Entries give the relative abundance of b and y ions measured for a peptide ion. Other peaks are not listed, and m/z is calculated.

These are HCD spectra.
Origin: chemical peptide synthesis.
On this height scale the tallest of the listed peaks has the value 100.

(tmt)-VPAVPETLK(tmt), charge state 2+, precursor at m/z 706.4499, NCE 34
329.2386 100 b1+
376.2757 14 y1+
408.7551 5 y5++
426.2914 1 b2+
458.2893 1 y6++
489.3598 5 y2+
497.3285 10 b3+
542.3342 6 y8++
590.4075 10 y3+
596.3969 24 b4+
719.4501 2 y4+
816.5028 63 y5+
822.4922 2 b6+
915.5712 5 y6+
923.5400 1 b7+
986.6083 2 y7+
1036.6240 1 b8+
1083.6611 71 y8+

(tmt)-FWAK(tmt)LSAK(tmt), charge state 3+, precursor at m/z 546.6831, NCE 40
376.2757 48 y1+
377.2386 90 b1+
447.3128 40 y2+
496.3101 40 b4++
502.8470 28 y5++
534.3448 100 y3+
538.3656 61 y6++
552.8521 25 b5++
563.3179 44 b2+
596.3682 25 b6++
631.4053 96 y7++
634.3550 31 b3+
647.4290 71 y4+
991.6129 5 b4+
1004.6868 6 y5+
1075.7240 9 y6+
1104.6970 34 b5+

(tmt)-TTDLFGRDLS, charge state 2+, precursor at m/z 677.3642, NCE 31
219.1339 2 y2+
331.2179 10 b1+
432.2656 4 b2+
490.2620 2 y4+
510.7874 20 b7++
547.2834 82 y5+
568.3009 92 b8++
624.8429 32 b9++
660.3766 34 b4+
694.3519 8 y6+
807.4359 100 y7+
864.4664 9 b6+
922.4629 8 y8+
1023.5106 18 y9+
1135.5945 1 b8+

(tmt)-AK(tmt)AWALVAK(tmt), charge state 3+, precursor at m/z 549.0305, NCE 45
301.2073 30 b1+
329.7362 30 b2++
330.2363 5 y4++
365.2548 53 b3++
365.7549 17 y5++
376.2757 70 y1+
447.3128 90 y2+
458.2945 100 b4++
458.7945 41 y6++
493.8130 97 b5++
494.3131 45 y7++
546.3813 54 y3+
550.3550 42 b6++
599.8893 7 b7++
658.4652 21 b2+
659.4653 37 y4+
672.9420 4 y8++
729.5023 24 b3+
730.5024 38 y5+
915.5817 24 b4+
916.5817 21 y6+
986.6188 21 b5+
987.6189 20 y7+
1099.7029 9 b6+

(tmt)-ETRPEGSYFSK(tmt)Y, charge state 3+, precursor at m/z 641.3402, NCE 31
182.0812 6 y1+
308.6844 30 b3++
359.2128 25 b1+
421.7321 52 b5++
450.2429 8 b6++
460.2605 5 b2+
493.7589 14 b7++
539.3391 25 y2+
575.2905 19 b8++
616.3616 11 b3+
626.3711 100 y3+
648.8247 19 b9++
653.8295 13 y9++
692.3408 11 b10++
731.8801 5 y10++
773.4395 78 y4+
782.4039 76 y11++
842.4570 6 b5+
899.4784 8 b6+
936.5028 24 y5+
986.5104 5 b7+
1023.5349 13 y6+
1080.5563 46 y7+
1149.5737 8 b8+
1296.6422 6 b9+
1306.6517 27 y9+

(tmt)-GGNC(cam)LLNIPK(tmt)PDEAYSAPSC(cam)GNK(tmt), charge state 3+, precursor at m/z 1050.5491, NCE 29
287.1917 4 b1+
344.2131 3 b2+
376.2757 22 y1+
446.2314 5 y6++
458.2561 8 b3+
490.3187 5 y2+
547.3401 12 y3+
618.2867 18 b4+
707.3708 10 y4+
731.3708 27 b5+
763.4499 86 b10++
794.4028 8 y5+
811.9763 1 b11++
812.8774 2 y13++
844.4548 32 b6+
869.4897 79 b12++
891.4556 100 y6+
934.0110 21 b13++
958.4977 83 b7+
962.4927 25 y7+
969.5296 20 b14++
991.5063 5 y14++
1040.0327 92 y15++
1049.5247 33 y8+
1071.5818 80 b8+
1094.5773 21 b16++
1096.5747 15 y16++
1130.0958 28 b17++
1153.5962 11 y17++
1168.6346 3 b9+
1210.1382 7 y18++
1212.5880 19 y9+
1266.6803 4 y19++
1283.6251 17 y10+
1302.1536 2 b20++
1346.6956 2 y20++
1412.6677 35 y11+
1525.8925 5 b10+
1527.6947 3 y12+
1624.7474 41 y13+
1737.9722 2 b12+

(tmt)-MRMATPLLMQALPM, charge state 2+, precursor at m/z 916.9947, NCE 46
150.0583 3 y1+
247.1111 91 y2+
360.1952 5 y3+
361.2107 9 b1+
515.7906 100 b7++
517.3118 10 b2+
572.3326 70 b8++
637.8528 13 b9++
648.3523 5 b3+
701.8821 4 b10++
719.3894 4 b4+
803.4154 45 y7+
820.4371 12 b5+
917.4899 4 b6+
1013.5522 13 y9+
1030.5739 37 b7+
1143.6580 20 b8+
1274.6985 7 b9+

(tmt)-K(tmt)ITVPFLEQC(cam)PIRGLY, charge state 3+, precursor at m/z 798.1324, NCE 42
182.0812 4 y1+
294.2177 22 b1++
350.7597 29 b2++
401.2836 100 b3++
450.8178 46 b4++
499.3441 10 b5++
508.2878 6 y4+
572.8784 21 b6++
587.4281 21 b1+
629.4204 7 b7++
693.9417 9 b8++
700.5121 12 b2+
718.4246 19 y6+
801.5599 19 b3+
878.4553 10 y7+
900.6282 15 b4+
1006.5139 14 y8+
1135.5564 13 y9+
1248.6405 10 y10+
1395.7090 5 y11+
1492.7617 14 y12+

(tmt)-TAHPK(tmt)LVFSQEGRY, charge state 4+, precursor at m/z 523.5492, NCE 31
182.0812 3 y1+
270.1606 17 b3++
318.6870 1 b4++
331.2179 3 b1+
331.8797 72 b5+++
369.5744 100 b6+++
370.1721 1 y6++
395.2037 14 y3+
402.2550 30 b2+
402.5972 56 b7+++
443.7063 3 y7++
451.6200 15 b8+++
480.6307 5 b9+++
497.3159 8 b5++
518.2944 4 y11+++
523.3169 66 b10+++
524.2463 11 y4+
539.3139 40 b3+
553.8580 10 b6++
566.3311 2 b11+++
603.3922 15 b7++
652.3049 11 y5+
676.9264 5 b8++
720.4424 2 b9++
728.4115 3 y10++
739.3369 31 y6+
776.9379 19 y11++
886.4053 39 y7+
985.4738 7 y8+
1098.5579 3 y9+

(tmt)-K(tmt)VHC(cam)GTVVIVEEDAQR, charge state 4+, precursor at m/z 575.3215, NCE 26
175.1190 4 y1+
303.1775 3 y2+
374.2146 9 y3+
381.2233 5 b6+++
412.2813 2 b3++
414.2461 16 b7+++
423.7012 5 y7++
447.2689 30 b8+++
480.2433 1 y8++
484.9636 11 b9+++
489.2416 13 y4+
492.2967 1 b4++
517.9864 2 b10+++
561.0005 2 b11+++
571.3312 13 b6++
618.2842 26 y5+
620.8655 44 b7++
670.3997 100 b8++
726.9417 59 b9++
747.3268 49 y6+
776.4759 10 b10++
840.9972 4 b11++
846.3952 31 y7+
959.4792 11 y8+
1058.5476 2 y9+